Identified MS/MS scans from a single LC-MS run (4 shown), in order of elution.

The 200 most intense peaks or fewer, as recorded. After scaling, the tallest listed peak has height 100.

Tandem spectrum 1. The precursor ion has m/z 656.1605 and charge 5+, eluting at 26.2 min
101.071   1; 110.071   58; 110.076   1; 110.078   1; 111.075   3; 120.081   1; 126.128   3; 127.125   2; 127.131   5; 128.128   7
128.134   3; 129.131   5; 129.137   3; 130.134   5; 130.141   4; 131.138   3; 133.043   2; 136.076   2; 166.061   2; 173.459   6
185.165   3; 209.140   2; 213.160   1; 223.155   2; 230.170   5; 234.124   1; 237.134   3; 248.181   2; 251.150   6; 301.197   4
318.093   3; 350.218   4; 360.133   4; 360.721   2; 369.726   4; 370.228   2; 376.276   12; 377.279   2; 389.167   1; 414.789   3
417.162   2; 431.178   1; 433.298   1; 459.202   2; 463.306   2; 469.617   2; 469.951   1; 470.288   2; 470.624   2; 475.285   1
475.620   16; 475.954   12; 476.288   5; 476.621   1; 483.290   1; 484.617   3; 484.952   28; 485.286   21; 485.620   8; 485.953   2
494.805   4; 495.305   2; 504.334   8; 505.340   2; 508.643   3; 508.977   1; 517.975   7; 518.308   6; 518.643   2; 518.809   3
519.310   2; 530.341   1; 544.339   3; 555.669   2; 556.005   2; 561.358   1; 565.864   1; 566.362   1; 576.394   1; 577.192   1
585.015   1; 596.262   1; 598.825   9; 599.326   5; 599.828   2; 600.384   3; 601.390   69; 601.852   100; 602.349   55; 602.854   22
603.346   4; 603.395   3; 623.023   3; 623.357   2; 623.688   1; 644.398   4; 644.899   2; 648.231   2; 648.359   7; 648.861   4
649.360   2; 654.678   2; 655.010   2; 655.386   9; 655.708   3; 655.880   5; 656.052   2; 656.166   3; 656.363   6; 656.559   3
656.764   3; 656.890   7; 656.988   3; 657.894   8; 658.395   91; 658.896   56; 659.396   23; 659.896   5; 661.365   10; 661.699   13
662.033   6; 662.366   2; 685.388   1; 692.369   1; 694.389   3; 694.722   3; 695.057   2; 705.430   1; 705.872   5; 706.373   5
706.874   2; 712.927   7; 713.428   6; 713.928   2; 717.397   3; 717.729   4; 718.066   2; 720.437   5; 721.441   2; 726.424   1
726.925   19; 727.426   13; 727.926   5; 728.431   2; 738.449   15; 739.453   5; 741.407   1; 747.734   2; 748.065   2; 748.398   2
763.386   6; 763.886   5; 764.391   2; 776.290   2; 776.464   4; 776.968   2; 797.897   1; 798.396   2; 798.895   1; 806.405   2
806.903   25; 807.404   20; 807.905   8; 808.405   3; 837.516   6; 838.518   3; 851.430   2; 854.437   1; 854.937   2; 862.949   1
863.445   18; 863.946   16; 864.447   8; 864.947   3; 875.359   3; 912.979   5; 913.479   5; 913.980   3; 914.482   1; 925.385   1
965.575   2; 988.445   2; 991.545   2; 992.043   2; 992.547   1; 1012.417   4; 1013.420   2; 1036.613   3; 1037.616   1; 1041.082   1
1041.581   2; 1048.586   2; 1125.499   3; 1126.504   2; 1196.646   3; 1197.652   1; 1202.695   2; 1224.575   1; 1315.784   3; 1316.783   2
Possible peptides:
1. [TMT6plex]-K[TMT6plex]LQC[Carbamidomethyl]VDLHVISN[Deamidated]DVC[Carbamidomethyl]AQVHPQK[TMT6plex] (confidence 0.98)
Calculated monoisotopic mass: 3275.7727 Da; Precursor error: -2.0 ppm; Explained intensity: 84%; Precursor neutral mass: 3275.766 Da
What each peak is: 601.852 (b6^2); 658.395 (b7^2); 601.390 (y3); 110.071 (H immonium); 658.896 (b7^2 M+1); 602.349 (b6^2 M+1); 484.952 (b8^3); 806.903 (y12^2); 659.396 (b7^2 M+2); 602.854 (b6^2 M+2); 485.286 (b8^3 M+1); 807.404 (y12^2 M+1); 726.925 (b8^2); 863.445 (y13^2); 863.946 (y13^2 M+1); 738.449 (y4); 727.426 (b8^2 M+1); 661.699 (b13^3 M+1); 376.276 (y1); 661.365 (b13^3); 598.825 (y8^2); 807.905 (y12^2 M+2); 485.620 (b8^3 M+2); 504.334 (y2); 864.447 (y13^2 M+2); 648.359 (y9^2); 517.975 (b9^3); 128.128 (reporter); 656.363 (prec^5 M+1); 251.150 (internal-LH); 763.386 (y11^2); 662.033 (b13^3 M+2); 837.516 (y5); 518.308 (b9^3 M+1); 913.479 (y14^2 M+1); 720.437 (y4-H2O); 727.926 (b8^2 M+2); 912.979 (y14^2); 739.453 (y4 M+1); 230.170 (tag ion); 129.131 (reporter); 599.326 (y8^2 M+1); 659.896 (b7^2 M+3); 130.134 (reporter); 705.872 (y10^2); 706.373 (y10^2 M+1); 763.886 (y11^2 M+1); 127.131 (reporter); 301.197 (y3^2); 369.726 (y4^2); 350.218 (internal-LHV); 648.861 (y9^2 M+1); 360.133 (internal-C[Carbamidomethyl]AQ); 776.464 (b9^2); 130.141 (reporter); 494.805 (b4^2); 131.138 (reporter); 656.559 (prec^5 M+2); 318.093 (internal-SN[Deamidated]D); 1036.613 (y7); 694.722 (b14^3 M+1); 1196.646 (y8); 544.339 (b5^2); 694.389 (b14^3); 129.137 (reporter); 126.128 (reporter); 1315.784 (b7); 623.023 (b12^3); 111.075 (H immonium M+1); 808.405 (y12^2 M+3); 838.518 (y5 M+1); 414.789 (b3^2); 128.134 (reporter); 237.134 (internal-HV); 864.947 (y13^2 M+3); 656.764 (prec^5 M+3); 185.165 (internal-VI-CO); 656.166 (prec^5); 913.980 (y14^2 M+2); 1202.695 (b6); 518.643 (b9^3 M+2); 748.065 (b15^3 M+1); 991.545 (b13^2); 133.043 (C(cam) immonium); 662.366 (b13^3 M+3); 965.575 (y6); 1316.783 (b7 M+1); 485.953 (b8^3 M+3); 209.140 (internal-HV-CO); 721.441 (y4-H2O M+1); 776.968 (b9^2 M+1); 623.357 (b12^3 M+1); 764.391 (y11^2 M+2); 747.734 (b15^3); 798.396 (y12-NH3^2); 463.306 (internal-LHVI); 992.043 (b13^2 M+1); 555.669 (b10^3); 599.828 (y8^2 M+2); 728.431 (b8^2 M+3); 695.057 (b14^3 M+2); 459.202 (internal-VC[Carbamidomethyl]AQ); 370.228 (y4^2 M+1); 417.162 (internal-SN[Deamidated]DV); 495.305 (b4^2 M+1); 556.005 (b10^3 M+1); 223.155 (internal-LH-CO); 649.360 (y9^2 M+2); 127.125 (reporter); 854.937 (y13-NH3^2); 1041.581 (b14^2 M+1); 377.279 (y1 M+1); 505.340 (y2 M+1); 706.874 (y10^2 M+2); 748.398 (b15^3 M+2); 692.369 (y16^3); 797.897 (y12-H2O^2); 798.895 (y12-NH3^2 M+1); 914.482 (y14^2 M+3); 623.688 (b12^3 M+2); 1197.652 (y8 M+1); 1037.616 (y7 M+1); 483.290 (y6^2); 101.071 (Q immonium); 213.160 (internal-VI); 431.178 (internal-ISN[Deamidated]D); 1041.082 (b14^2); 854.437 (y13-H2O^2); 992.547 (b13^2 M+2)

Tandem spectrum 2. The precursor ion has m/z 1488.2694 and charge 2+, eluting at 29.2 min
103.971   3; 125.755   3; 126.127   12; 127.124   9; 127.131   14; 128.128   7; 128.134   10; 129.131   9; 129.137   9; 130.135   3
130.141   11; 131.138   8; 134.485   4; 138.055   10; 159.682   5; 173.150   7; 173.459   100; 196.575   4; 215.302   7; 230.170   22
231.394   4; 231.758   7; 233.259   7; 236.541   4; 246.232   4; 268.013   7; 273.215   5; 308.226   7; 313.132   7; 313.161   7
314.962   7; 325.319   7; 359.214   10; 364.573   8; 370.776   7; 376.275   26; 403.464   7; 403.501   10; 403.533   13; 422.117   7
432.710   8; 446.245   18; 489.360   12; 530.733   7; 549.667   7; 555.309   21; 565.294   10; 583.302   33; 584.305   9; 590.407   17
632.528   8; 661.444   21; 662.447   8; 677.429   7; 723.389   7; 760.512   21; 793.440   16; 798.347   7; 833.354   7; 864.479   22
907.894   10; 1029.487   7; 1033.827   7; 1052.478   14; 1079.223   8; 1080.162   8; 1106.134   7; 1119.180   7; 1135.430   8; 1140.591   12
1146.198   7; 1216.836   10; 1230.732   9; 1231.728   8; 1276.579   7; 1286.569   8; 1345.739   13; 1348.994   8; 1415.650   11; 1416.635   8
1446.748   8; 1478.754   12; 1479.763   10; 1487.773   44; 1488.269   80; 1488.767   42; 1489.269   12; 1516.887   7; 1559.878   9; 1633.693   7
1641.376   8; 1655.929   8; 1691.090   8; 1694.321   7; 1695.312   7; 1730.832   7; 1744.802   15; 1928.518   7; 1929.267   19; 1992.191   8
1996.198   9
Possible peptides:
1. [TMT6plex]-ESHPLAFEC[Carbamidomethyl]DTLDNNEIVATIK[TMT6plex] at M+1 (confidence 0.99)
Calculated monoisotopic mass: 2973.5159 Da; Explained intensity: 52%; Precursor neutral mass: 2974.524 Da (M+1 peak)
What each peak is: 1488.269 (prec^2 M+1); 1487.773 (prec^2); 1488.767 (prec^2 M+2); 583.302 (b3); 376.275 (y1); 864.479 (b6); 230.170 (tag ion); 760.512 (y5); 555.309 (a3); 661.444 (y4); 446.245 (b2); 590.407 (y3); 793.440 (b5); 1744.802 (b13); 127.131 (reporter); 1345.739 (y10); 1478.754 (prec-H2O^2); 489.360 (y2); 1489.269 (prec^2 M+3); 126.127 (reporter); 1140.591 (b8); 1415.650 (b10); 130.141 (reporter); 128.134 (reporter); 359.214 (b1); 565.294 (b3-H2O); 129.137 (reporter); 1559.878 (y12); 1230.732 (y9); 584.305 (b3 M+1); 129.131 (reporter); 127.124 (reporter); 1231.728 (y9 M+1); 131.138 (reporter); 662.447 (y4 M+1); 128.128 (reporter); 130.135 (reporter)

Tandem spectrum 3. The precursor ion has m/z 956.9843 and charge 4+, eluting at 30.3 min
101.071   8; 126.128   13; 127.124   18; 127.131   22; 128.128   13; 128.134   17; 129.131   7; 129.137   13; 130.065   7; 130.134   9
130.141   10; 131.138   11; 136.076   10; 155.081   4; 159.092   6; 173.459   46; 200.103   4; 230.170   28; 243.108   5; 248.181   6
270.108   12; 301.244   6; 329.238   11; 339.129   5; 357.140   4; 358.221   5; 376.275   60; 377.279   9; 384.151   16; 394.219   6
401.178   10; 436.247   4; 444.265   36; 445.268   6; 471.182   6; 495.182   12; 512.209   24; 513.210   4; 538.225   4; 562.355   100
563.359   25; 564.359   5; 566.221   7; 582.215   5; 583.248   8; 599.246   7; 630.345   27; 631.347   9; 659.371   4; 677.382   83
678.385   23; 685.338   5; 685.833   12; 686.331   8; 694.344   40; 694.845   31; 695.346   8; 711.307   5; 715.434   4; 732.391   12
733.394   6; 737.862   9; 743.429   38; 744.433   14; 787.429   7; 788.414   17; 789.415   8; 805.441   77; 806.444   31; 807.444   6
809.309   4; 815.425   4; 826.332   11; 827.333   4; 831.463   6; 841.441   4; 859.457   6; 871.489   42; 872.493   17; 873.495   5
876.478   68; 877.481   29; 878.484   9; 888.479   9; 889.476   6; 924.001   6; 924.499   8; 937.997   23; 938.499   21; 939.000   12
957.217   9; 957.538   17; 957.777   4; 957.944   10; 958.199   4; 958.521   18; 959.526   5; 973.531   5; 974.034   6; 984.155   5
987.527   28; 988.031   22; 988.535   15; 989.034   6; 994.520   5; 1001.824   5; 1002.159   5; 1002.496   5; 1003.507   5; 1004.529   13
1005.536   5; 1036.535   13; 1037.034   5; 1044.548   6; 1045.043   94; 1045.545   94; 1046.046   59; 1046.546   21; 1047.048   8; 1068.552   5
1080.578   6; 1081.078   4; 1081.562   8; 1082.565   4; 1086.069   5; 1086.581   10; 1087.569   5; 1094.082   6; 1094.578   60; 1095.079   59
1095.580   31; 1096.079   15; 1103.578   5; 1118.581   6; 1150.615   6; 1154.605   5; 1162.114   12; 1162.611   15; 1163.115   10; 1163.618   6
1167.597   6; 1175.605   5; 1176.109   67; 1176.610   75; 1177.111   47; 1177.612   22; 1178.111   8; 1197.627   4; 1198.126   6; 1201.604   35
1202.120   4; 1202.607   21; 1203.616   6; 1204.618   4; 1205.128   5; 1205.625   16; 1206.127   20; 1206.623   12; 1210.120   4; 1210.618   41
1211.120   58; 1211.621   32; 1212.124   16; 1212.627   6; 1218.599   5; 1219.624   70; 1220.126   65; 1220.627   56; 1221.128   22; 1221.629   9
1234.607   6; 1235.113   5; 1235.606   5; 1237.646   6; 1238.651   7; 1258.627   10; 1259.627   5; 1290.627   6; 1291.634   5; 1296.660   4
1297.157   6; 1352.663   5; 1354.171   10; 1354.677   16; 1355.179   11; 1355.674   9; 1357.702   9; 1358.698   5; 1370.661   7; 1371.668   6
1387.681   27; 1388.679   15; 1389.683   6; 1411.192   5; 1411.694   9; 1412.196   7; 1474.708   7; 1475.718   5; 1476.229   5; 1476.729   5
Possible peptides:
1. [TMT6plex]-VDWLQSQN[Deamidated]GVC[Carbamidomethyl]K[TMT6plex]VDVYSPGDNQAQDWK[TMT6plex] (confidence 0.98)
Calculated monoisotopic mass: 3823.9084 Da; Precursor error: -0.1 ppm; Explained intensity: 83%; Precursor neutral mass: 3823.908 Da
What each peak is: 562.355 (y2); 1045.043 (b14^2); 1045.545 (b14^2 M+1); 677.382 (y3); 805.441 (y4); 1176.610 (b16^2 M+1); 1219.624 (b17^2); 876.478 (y5); 1176.109 (b16^2); 1220.126 (b17^2 M+1); 376.275 (y1); 1094.578 (b15^2); 1046.046 (b14^2 M+2); 1095.079 (b15^2 M+1); 1211.120 (b17-H2O^2 M+1); 1220.627 (b17^2 M+2); 1177.111 (b16^2 M+2); 871.489 (b5); 1210.618 (b17-H2O^2); 694.344 (y10^2); 743.429 (b4); 444.265 (b2); 1201.604 (b8); 1211.621 (b17-H2O^2 M+2); 1095.580 (b15^2 M+2); 806.444 (y4 M+1); 694.845 (y10^2 M+1); 877.481 (y5 M+1); 230.170 (tag ion); 987.527 (b13^2); 630.345 (b3); 1387.681 (y10); 563.359 (y2 M+1); 512.209 (internal-PGDNQ); 937.997 (b12^2); 678.385 (y3 M+1); 1221.128 (b17^2 M+3); 127.131 (reporter); 988.031 (b13^2 M+1); 1177.612 (b16^2 M+3); 1046.546 (b14^2 M+3); 1202.607 (b8 M+1); 938.499 (b12^2 M+1); 127.124 (reporter); 872.493 (b5 M+1); 128.134 (reporter); 788.414 (y4-NH3); 1354.677 (b20^2 M+1); 1212.124 (b17-H2O^2 M+3); 384.151 (internal-PGDN); 1096.079 (b15^2 M+3); 988.535 (b13^2 M+2); 1388.679 (y10 M+1); 744.433 (b4 M+1); 128.128 (reporter); 129.137 (reporter); 126.128 (reporter); 1004.529 (y6); 1036.535 (b14-NH3^2); 270.108 (internal-PGD); 685.833 (y10-NH3^2); 732.391 (internal-C[Carbamidomethyl]K[TMT6plex]VD); 939.000 (b12^2 M+2); 329.238 (b1); 1355.179 (b20^2 M+2); 131.138 (reporter); 130.141 (reporter); 136.076 (Y immonium); 1258.627 (b9); 1086.581 (b7); 1354.171 (b20^2); 1357.702 (b10); 377.279 (y1 M+1); 1355.674 (b20^2 M+3); 1411.694 (b21^2 M+1); 737.862 (y11^2); 631.347 (b3 M+1); 878.484 (y5 M+2); 130.134 (reporter); 686.331 (y10-NH3^2 M+1); 583.248 (internal-PGDNQA); 101.071 (Q immonium); 695.346 (y10^2 M+2); 789.415 (y4-NH3 M+1); 787.429 (y4-H2O); 129.131 (reporter); 1412.196 (b21^2 M+2); 1474.708 (y11); 1370.661 (y10-NH3); 807.444 (y4 M+2); 445.268 (b2 M+1); 159.092 (W immonium); 1203.616 (b8 M+2); 1389.683 (y10 M+2); 301.244 (a1); 1167.597 (b16-NH3^2); 1290.627 (y9); 1234.607 (y17^2); 1371.668 (y10-NH3 M+1); 859.457 (y5-NH3); 1118.581 (y7); 394.219 (y4-H2O^2); 733.394 (internal-C[Carbamidomethyl]K[TMT6plex]VD M+1); 989.034 (b13^2 M+3); 1297.157 (b19^2 M+1); 1358.698 (b10 M+1); 685.338 (y10-H2O^2); 1005.536 (y6 M+1); 1475.718 (y11 M+1); 1411.192 (b21^2); 1086.069 (b15-NH3^2); 1476.729 (y11 M+2); 1037.034 (b14-NH3^2 M+1); 1154.605 (y16^2); 243.108 (internal-NQ); 1235.113 (y17^2 M+1); 873.495 (b5 M+2); 1259.627 (b9 M+1); 1291.634 (y9 M+1); 1235.606 (y17^2 M+2); 564.359 (y2 M+2); 659.371 (y3-H2O); 1204.618 (b8 M+3); 200.103 (internal-QA); 1296.660 (b19^2); 357.140 (internal-SPGD); 513.210 (internal-PGDNQ M+1); 155.081 (internal-PG); 715.434 (a4)

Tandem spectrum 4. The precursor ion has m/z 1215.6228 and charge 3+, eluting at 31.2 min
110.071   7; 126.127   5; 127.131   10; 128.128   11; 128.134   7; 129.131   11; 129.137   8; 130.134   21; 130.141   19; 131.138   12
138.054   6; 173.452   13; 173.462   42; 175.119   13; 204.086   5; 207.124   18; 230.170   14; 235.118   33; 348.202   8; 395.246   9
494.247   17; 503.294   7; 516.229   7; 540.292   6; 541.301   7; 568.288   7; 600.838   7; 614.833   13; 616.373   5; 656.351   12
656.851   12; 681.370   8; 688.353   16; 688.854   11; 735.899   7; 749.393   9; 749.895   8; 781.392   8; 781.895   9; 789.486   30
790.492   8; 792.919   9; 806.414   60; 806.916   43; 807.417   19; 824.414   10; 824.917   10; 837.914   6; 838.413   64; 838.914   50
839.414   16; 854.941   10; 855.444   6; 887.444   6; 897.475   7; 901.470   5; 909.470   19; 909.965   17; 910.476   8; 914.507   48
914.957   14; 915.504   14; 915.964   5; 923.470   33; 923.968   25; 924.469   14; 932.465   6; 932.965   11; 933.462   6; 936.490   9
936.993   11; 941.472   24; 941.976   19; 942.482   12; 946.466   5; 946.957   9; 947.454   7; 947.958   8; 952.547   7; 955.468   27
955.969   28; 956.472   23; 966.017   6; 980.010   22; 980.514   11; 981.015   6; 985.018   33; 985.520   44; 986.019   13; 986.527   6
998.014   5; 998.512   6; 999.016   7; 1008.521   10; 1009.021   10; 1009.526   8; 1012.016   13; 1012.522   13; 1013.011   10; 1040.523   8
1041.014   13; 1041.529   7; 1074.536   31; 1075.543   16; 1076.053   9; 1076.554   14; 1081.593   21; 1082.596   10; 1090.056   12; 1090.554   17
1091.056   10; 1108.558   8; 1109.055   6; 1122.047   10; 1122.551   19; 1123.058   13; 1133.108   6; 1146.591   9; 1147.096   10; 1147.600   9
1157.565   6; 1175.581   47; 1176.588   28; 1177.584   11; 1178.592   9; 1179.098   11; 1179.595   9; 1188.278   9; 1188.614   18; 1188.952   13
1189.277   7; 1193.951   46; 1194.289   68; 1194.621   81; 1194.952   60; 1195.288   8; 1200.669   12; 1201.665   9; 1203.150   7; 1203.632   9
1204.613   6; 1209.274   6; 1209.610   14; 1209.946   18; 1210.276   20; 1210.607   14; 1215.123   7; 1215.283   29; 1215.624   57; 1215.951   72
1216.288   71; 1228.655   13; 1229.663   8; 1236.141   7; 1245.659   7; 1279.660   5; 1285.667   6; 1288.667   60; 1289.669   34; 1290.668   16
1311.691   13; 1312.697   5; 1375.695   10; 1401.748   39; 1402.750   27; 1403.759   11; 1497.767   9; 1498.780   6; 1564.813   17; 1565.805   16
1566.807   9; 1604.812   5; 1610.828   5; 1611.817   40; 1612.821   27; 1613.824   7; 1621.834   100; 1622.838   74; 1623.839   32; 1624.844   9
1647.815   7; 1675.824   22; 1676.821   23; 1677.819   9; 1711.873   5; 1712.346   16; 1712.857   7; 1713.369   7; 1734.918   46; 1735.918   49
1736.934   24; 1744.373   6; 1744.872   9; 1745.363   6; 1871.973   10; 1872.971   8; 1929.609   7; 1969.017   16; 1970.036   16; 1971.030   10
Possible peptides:
1. [TMT6plex]-SK[TMT6plex]DYEFM[Oxidation]WNPHLGYILTC[Carbamidomethyl]PSNLGTGLR at M+1 (confidence 0.99)
Calculated monoisotopic mass: 3642.8369 Da; Explained intensity: 71%; Precursor neutral mass: 3643.847 Da (M+1 peak)
What each peak is: 1621.834 (y15); 1194.621 (prec-CH4SO^3 M+2); 1622.838 (y15 M+1); 1215.951 (prec^3 M+2); 1216.288 (prec^3 M+3); 1194.289 (prec-CH4SO^3 M+1); 838.413 (b9^2); 1194.952 (prec-CH4SO^3 M+3); 1288.667 (y12); 1215.624 (prec^3 M+1); 838.914 (b9^2 M+1); 1735.918 (y16 M+1); 914.507 (y9); 1175.581 (y11); 1193.951 (prec-CH4SO^3); 1734.918 (y16); 985.520 (y18^2 M+1); 1611.817 (b9-CH4SO); 1401.748 (y13); 1289.669 (y12 M+1); 985.018 (y18^2); 235.118 (internal-PH); 1623.839 (y15 M+2); 1074.536 (y10); 789.486 (b3); 1215.283 (prec^3); 955.969 (b11^2 M+1); 1176.588 (y11 M+1); 1612.821 (b9-CH4SO M+1); 955.468 (b11^2); 1402.750 (y13 M+1); 1736.934 (y16 M+2); 1676.821 (b9 M+1); 956.472 (b11^2 M+2); 1675.824 (b9); 130.134 (reporter); 1081.593 (b5); 1210.276 (prec-H2O^3 M+3); 130.141 (reporter); 1122.551 (b14^2 M+1); 1209.946 (prec-H2O^3 M+2); 207.124 (internal-PH-CO); 1564.813 (y14); 1565.805 (y14 M+1); 1969.017 (y18); 1290.668 (y12 M+2); 839.414 (b9^2 M+2); 1970.036 (y18 M+1); 1075.543 (y10 M+1); 688.353 (b7^2); 1076.554 (y10 M+2); 915.504 (y9 M+1); 230.170 (tag ion); 1209.610 (prec-H2O^3 M+1); 1012.016 (b12^2); 986.019 (y18^2 M+2); 1123.058 (b14^2 M+2); 614.833 (b6^2); 1311.691 (b7-CH4SO); 1012.522 (b12^2 M+1); 175.119 (y1); 1228.655 (b6); 131.138 (reporter); 1200.669 (a6); 1403.759 (y13 M+2); 128.128 (reporter); 936.993 (y17^2 M+1); 688.854 (b7^2 M+1); 1177.584 (y11 M+2); 129.131 (reporter); 1122.047 (b14^2); 1871.973 (y17); 127.131 (reporter); 1082.596 (b5 M+1); 1971.030 (y18 M+2); 1375.695 (b7); 1497.767 (b8-CH4SO); 395.246 (b3^2); 1677.819 (b9 M+2); 781.895 (b8^2 M+1); 1566.807 (y14 M+2); 936.490 (y17^2); 1178.592 (y11 M+3); 1624.844 (y15 M+3); 946.957 (b11-NH3^2); 1201.665 (a6 M+1); 1229.663 (b6 M+1); 1040.523 (b13^2); 348.202 (internal-PHL); 681.370 (internal-PHLGYI); 781.392 (b8^2); 1872.971 (y17 M+1); 790.492 (b3 M+1); 129.137 (reporter); 947.958 (b11-NH3^2 M+2); 110.071 (H immonium); 947.454 (b11-NH3^2 M+1); 503.294 (y5); 897.475 (y9-NH3); 568.288 (internal-PHLGY); 952.547 (b4); 1613.824 (b9-CH4SO M+2); 128.134 (reporter); 1647.815 (a9); 541.301 (b5^2); 986.527 (y18^2 M+3); 1498.780 (b8-CH4SO M+1); 1285.667 (b17^2); 1209.274 (prec-H2O^3); 1157.565 (y11-H2O); 126.127 (reporter); 946.466 (b11-H2O^2); 1312.697 (b7-CH4SO M+1); 616.373 (y6); 1604.812 (y15-NH3)

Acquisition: The sample is from Homo sapiens. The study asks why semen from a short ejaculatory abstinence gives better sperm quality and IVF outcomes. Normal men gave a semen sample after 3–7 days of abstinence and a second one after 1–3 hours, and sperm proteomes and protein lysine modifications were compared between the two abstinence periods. The sample: material: sperm from semen; clinical group: normal. Enzyme: trypsin. Spectra from Orbitrap Fusion, fragmentation method HCD.